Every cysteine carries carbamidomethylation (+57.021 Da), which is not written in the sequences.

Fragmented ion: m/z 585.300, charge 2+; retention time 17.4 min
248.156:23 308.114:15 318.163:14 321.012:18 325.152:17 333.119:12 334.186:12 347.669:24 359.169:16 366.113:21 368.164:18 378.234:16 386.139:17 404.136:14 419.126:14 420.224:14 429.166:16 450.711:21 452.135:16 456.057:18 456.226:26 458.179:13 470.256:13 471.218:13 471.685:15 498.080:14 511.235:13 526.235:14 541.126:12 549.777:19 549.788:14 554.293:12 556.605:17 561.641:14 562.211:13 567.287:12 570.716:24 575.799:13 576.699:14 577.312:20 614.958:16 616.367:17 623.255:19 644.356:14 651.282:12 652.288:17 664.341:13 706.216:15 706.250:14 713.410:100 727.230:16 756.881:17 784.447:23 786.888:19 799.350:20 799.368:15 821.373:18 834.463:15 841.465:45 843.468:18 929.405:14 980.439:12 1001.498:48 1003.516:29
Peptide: APCGAPSVT[Dehydrated]VTK (45%); or APCGAPS[Dehydrated]VTVTK (30%); or APCGAPSVTVT[Dehydrated]K (10%)
Too few site-determining ions to place the modification firmly.
Measured neutral mass: 1168.585 Da
Ion assignments, taking the likeliest candidate: 248.156 (y2); 616.367 (y6); 713.410 (y7); 784.447 (y8); 841.465 (y9); 1001.498 (y10); 549.777 (y11++); 386.139 (b4); 623.255 (b7-H2O)

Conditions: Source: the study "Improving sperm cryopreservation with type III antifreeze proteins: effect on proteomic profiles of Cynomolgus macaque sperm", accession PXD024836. Recorded for this sample: organism: Macaca fascicularis; material: sperm. Protease: trypsin. Data were collected on timsTOF Pro.